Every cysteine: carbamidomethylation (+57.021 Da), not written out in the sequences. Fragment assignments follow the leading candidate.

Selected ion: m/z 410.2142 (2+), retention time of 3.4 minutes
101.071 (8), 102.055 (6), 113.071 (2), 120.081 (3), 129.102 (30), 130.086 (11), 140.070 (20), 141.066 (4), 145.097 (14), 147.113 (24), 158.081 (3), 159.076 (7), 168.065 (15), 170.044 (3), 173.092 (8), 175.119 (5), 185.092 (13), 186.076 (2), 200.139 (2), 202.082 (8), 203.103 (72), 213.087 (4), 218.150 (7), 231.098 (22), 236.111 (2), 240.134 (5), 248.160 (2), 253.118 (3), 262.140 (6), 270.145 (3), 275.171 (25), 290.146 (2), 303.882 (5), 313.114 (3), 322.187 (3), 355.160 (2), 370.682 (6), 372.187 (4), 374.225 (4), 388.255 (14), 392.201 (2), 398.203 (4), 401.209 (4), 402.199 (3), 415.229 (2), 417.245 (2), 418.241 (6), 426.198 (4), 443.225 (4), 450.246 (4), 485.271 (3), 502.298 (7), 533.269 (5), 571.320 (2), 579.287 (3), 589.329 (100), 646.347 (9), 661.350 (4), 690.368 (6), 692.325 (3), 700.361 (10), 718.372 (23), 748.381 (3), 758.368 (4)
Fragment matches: 147.113 -> y1, 218.150 -> y2, 275.171 -> y3, 388.255 -> y4, 502.298 -> y5, 589.329 -> y6, 718.372 -> y7, 231.098 -> b2, 129.102 -> y1-H2O, 130.086 -> y1-NH3, 200.139 -> y2-H2O, 485.271 -> y5-NH3, 571.320 -> y6-H2O, 700.361 -> y7-H2O, 213.087 -> b2-H2O, 203.103 -> a2, 401.209 -> p-H2O++, 202.082 -> SN internal, 372.187 -> SNLG internal, 102.055 -> imm. E
Assignment: TESNLGAK
Match confidence: 99%
Molecular formula: C33H58N10O14 | Precursor mass error: +0.5 ppm | Bonds covered: 7 of 7 | Protein: Large ribosomal subunit protein mL46 (MRPL46, Q9H2W6) | Protein positions: 223-230 | Taxon: Homo sapiens | Measured neutral mass: 818.414 Da | Residues the ladder does not order: none

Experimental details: The sample is from Homo sapiens. Experimental condition: material: right atrium biopsy; clinical group: mitral valve regurgitation; fraction: 5. The protease here was trypsin. The instrument in this experiment was Q Exactive; ions were fragmented by HCD.